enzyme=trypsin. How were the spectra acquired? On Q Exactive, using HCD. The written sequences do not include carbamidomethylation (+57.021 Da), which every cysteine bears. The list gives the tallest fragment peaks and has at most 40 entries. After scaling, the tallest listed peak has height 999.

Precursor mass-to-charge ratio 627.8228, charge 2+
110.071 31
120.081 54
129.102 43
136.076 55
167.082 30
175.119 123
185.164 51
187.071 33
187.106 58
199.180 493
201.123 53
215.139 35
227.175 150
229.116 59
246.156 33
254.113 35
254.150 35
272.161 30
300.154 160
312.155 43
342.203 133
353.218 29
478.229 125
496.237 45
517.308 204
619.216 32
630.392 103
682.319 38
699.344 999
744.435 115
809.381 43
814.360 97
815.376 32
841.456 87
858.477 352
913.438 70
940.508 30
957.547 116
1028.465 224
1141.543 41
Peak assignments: y1+ at 175.119, y5+ at 699.344, y7+ at 913.438, y8+ at 1028.465, y9+ at 1141.543, b2+ at 227.175, b3+ at 342.203, y5-NH3+ at 682.319, a2+ at 199.180, LD-CO internal at 201.123, LD internal at 229.116, VDP internal at 312.155, immonium Y at 136.076
Candidates:
1. LLDVDPYTYR: 0.99
Modifications: none | Molecular formula: C58H87N13O18 | Bond coverage: 5 of 9 | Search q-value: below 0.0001 | Neutral mass: 1253.631 Da